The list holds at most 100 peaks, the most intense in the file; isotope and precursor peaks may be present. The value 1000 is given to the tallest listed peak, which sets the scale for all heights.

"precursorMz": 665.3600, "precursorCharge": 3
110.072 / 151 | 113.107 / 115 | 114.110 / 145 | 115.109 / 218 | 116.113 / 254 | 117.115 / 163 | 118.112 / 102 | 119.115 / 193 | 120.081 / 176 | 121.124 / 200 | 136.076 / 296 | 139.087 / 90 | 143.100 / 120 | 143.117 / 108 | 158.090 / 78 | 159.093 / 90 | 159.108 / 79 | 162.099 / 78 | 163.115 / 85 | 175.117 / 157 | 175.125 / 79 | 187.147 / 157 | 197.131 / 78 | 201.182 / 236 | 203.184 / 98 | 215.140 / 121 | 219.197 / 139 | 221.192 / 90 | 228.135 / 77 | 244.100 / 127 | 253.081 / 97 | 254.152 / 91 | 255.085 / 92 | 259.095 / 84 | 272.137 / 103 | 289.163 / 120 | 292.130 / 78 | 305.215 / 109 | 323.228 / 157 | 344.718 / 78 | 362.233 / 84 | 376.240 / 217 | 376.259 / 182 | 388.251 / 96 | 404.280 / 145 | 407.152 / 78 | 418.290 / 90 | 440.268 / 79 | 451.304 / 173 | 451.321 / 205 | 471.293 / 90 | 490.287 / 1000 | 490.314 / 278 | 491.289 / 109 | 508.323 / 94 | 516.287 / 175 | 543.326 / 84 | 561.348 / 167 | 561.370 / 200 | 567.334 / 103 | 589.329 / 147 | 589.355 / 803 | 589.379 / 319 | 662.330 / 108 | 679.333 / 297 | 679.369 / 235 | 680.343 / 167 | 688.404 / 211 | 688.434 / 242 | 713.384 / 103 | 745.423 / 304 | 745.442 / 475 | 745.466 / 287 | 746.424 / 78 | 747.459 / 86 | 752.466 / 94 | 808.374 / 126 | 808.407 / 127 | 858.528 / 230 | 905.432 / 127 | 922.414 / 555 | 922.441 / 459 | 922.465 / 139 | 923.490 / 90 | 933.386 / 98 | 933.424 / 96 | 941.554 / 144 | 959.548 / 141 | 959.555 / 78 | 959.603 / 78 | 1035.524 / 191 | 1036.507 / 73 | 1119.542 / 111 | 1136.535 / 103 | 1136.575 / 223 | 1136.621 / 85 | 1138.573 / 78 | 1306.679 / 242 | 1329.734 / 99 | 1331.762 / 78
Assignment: (+304.21)-ANVVGITINEYQVNR
Confidence: 99%
Next best: none found
Mods: an iTRAQ 8-plex tag on the N-terminus
Molecular formula: C80[13C]7H144N25[15N]O27
Monoisotopic mass: 1993.0899 Da
Peak identities: 113.107 reporter ion, 114.110 reporter ion, 115.109 reporter ion, 116.113 reporter ion, 117.115 reporter ion, 118.112 reporter ion, 119.115 reporter ion, 136.076 Imm-Y, 158.090 y1-NH3, 175.117 y1, 272.137 y2-NH3, 289.163 y2, 305.215 intact tag, 490.287 b2, 491.289 b2+i, 516.287 y4, 561.370 a3, 589.355 b3, 662.330 y5-NH3, 688.434 b4, 745.442 b5, 808.407 y6, 858.528 b6, 922.441 y7, 941.554 b7-H2O, 959.603 b7, 1035.524 y8, 1119.542 y9-NH3, 1136.575 y9, 1306.679 y11

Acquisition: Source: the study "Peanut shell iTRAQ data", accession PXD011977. Material from Arachis hypogaea was analysed. Conditions of this sample: run type: fraction series; material: shell; extract: high-pH reversed-phase peptide fraction; itraq channels: mixed treatment conditions. The digest was prepared with trypsin. Tandem mass spectra were obtained on TripleTOF 5600.